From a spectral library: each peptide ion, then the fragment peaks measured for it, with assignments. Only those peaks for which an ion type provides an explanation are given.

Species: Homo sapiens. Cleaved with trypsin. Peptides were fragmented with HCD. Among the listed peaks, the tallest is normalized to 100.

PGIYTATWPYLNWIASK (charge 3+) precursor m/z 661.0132
129.102 19 y1-H2O
130.086 3 y1-NH3
136.075 15 immonium Y
147.113 4 y1
155.081 13 b2
159.091 100 immonium W
228.134 3 int. LN
233.128 16 int. PY-CO
234.144 8 y2
240.171 7 a3
261.123 11 int. PY
265.119 2 int. YT
268.165 15 b3
301.130 7 int. NW
305.181 11 y3
403.234 8 a4
414.215 10 int. LNW
418.266 4 y4
431.229 10 b4
504.277 2 a5
514.264 4 b5-H2O
532.281 4 b5
537.292 3 y9-H2O(2+)
546.297 11 y9(2+)
577.276 3 int. YLNW
585.299 7 b6-H2O
603.312 3 b6
604.345 7 y5
674.329 11 int. PYLNW
686.350 16 b7-H2O
704.357 9 b7
718.388 9 y6
831.466 14 y7
872.424 8 b8-H2O
994.537 13 y8
1091.587 26 y9
Estimated probability: 0.99